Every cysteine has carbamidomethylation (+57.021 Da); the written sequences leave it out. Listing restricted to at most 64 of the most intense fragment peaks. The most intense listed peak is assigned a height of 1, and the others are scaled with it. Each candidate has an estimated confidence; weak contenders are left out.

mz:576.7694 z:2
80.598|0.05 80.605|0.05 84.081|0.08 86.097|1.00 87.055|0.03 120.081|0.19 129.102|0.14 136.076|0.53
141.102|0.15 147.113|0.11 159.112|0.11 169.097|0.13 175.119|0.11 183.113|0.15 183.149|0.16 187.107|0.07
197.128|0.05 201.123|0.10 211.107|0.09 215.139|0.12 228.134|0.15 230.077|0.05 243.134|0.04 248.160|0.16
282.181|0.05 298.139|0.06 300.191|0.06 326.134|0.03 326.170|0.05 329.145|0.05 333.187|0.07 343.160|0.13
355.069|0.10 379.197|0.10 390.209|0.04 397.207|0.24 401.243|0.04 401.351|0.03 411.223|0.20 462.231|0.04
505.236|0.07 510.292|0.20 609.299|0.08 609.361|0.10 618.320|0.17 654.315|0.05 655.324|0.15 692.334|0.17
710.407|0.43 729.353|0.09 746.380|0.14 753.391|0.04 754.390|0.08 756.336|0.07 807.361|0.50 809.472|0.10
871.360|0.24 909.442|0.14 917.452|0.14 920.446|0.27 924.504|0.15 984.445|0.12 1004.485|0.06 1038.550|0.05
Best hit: APIDM(ox)FEGTR
Reliability: high
Elemental formula: C49H77N13O17S | Calculated mass: 1151.5281 Da | Matched intensity: 41% | Cleavages seen: 7 of 9 | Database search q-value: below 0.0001 | Neutral mass: 1151.524 Da | Order not shown by the fragments: A1-P2, G8-T9
Peak assignments: [(86.097, "imm. L/I"), (120.081, "imm. F"), (141.102, "a2"), (169.097, "b2"), (175.119, "y1"), (282.181, "b3"), (326.170, "internal-PID"), (333.187, "y3"), (379.197, "b4-H2O"), (397.207, "b4"), (462.231, "y4"), (609.299, "y5"), (692.334, "y6-CH4SO"), (756.336, "y6"), (807.361, "y7-CH4SO"), (871.360, "y7"), (920.446, "y8-CH4SO"), (984.445, "y8")]
Likely co-fragmented peptide: LNDVTVVYTK/2 at m/z 576.32, with y1 147.113, b2 228.134, y2 248.160, b3 343.160, y3 411.223, y4 510.292, y5 609.361, y6 710.407, y7 809.472, y8 924.504, y9 1038.550

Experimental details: In terms of species, the sample is from Schistosoma mansoni. Recorded for this sample: material: esophageal fragment of adult worm; time: adult, 45 days after mouse infection. Peptides were generated by digestion with trypsin. The peptides were measured on Q Exactive HF.